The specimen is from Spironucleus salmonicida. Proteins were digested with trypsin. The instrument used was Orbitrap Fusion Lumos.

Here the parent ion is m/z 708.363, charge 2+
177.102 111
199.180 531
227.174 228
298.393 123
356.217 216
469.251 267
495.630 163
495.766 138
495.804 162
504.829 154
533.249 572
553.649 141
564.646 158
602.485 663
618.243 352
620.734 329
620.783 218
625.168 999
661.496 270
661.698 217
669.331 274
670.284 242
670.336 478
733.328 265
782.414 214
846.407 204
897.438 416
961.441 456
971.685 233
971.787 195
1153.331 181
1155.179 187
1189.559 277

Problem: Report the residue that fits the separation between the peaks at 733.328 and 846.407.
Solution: The interval measures 113.079 and matches leucine or isoleucine (L/I), residue mass 113.084.

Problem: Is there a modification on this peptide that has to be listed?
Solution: Yes, oxidation on M11.

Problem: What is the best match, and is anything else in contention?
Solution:
* LLEVDLAEPNM(ox)R | 99%

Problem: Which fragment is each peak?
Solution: 199.180 a2, 227.174 b2, 356.217 b3, 469.251 y4-CH4SO, 533.249 y4, 669.331 y6-CH4SO, 733.328 y6, 782.414 y7-CH4SO, 846.407 y7, 897.438 y8-CH4SO, 961.441 y8, 1189.559 y10